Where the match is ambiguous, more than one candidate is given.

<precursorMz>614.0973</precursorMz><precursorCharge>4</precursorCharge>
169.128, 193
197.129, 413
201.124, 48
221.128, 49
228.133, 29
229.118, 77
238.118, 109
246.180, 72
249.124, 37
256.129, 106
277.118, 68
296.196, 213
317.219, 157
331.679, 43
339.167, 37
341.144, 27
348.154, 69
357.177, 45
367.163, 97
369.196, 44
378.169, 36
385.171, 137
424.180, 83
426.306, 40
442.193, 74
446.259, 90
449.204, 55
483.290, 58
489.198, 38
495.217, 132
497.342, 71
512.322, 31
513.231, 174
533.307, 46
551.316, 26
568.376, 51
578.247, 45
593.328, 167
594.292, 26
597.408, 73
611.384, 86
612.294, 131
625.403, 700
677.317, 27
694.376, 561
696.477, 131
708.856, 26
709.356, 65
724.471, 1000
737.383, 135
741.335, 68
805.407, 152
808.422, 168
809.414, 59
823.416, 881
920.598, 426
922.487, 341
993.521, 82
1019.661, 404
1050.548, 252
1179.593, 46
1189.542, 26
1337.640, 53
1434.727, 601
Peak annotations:
* 246.18 = y2 +VK
* 317.22 = y3 +A
* 446.26 = y4 +E
* 593.33 = y5 +F
* 694.38 = y6 +T
* 823.42 = y7 +E
* 922.49 = y8 +V
* 993.52 = y9 +A
* 1050.55 = y10 +G
* 1179.59 = y11 +E
* 1337.64 = y13 +GT
* 1434.73 = y14 +P
* 426.31 = b4
* 497.34 = b5 +A
* 568.38 = b6 +A
* 625.40 = b7 +G
* 724.47 = b8 +V
* 920.60 = b10 +PV
* 1019.66 = b11 +V
* 805.41 = y7-18
* 708.86 = y14-18^2+
* 709.36 = y14-17^2+
* 808.42 = y16-17^2+
* 296.20 = b3-17
* 597.41 = a7
* 696.48 = a8
* 197.13 = int VP
* 201.12 = int VE-28
* 221.13 = int TF-28
* 228.13 = int AGV
* 229.12 = int VE
* 238.12 = int PGT-18
* 249.12 = int TF
* 256.13 = int PGT
* 277.12 = int FE
* 348.15 = int FEA
* 357.18 = int EGAV
* 378.17 = int ETF
* 385.17 = int PGTE
* 442.19 = int PGTEG
* 449.20 = int TFEA
* 513.23 = int PGTEGA
* 551.32 = int PVVPGT
Plausible peptides:
* KLAIAAGVPVVPGTEGAVETFEAVK, 99%
Formula: C112H185N27O34
Calculated mass: 2452.3577 Da
Precursor error: +1.0 ppm
Share of listed intensity explained: 85%
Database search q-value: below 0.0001
Taxon: Sordaria macrospora
Observed mass: 2452.360 Da
Residues whose order the peaks leave open: K1-I4, P9-V10, G13-T14, V24-K25

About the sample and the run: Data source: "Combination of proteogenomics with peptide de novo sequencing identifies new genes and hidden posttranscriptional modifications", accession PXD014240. The biological material was derived from Sordaria macrospora. Sample details: strain: R19027 (wild type); genotype: wild type; genome: PRJNA391581; material: mycelium; time: 7 days; medium: BMM liquid medium; method: trypsin digestion, pH 8. Enzyme used for proteolysis: trypsin.